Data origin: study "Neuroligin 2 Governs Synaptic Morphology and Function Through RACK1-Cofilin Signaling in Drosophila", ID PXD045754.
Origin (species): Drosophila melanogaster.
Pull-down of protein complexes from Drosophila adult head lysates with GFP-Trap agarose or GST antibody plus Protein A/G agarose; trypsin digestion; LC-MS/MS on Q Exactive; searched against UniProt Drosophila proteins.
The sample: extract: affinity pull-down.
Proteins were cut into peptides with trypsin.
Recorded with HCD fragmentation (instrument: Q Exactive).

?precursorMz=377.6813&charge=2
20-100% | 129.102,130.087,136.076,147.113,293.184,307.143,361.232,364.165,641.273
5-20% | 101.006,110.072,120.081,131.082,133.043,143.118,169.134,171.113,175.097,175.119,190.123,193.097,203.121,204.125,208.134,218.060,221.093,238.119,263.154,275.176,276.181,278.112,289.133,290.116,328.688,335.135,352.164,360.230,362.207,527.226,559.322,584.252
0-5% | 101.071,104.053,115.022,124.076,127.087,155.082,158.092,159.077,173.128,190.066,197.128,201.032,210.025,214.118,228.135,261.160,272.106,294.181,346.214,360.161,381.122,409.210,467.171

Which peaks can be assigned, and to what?
147.113 -> y1, 307.143 -> y2, 364.165 -> y3, 527.226 -> y4, 584.252 -> y5, 641.273 -> y6, 171.113 -> b2, 228.135 -> b3, 129.102 -> y1-H2O, 130.087 -> y1-NH3, 289.133 -> y2-H2O, 290.116 -> y2-NH3, 143.118 -> a2, 278.112 -> int GGY, 335.135 -> int GGYG, 381.122 -> int YGC[Carbamidomethyl], 133.043 -> Imm-C(cam), 136.076 -> Imm-Y

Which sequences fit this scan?
  LGGYGC[Carbamidomethyl]K - confident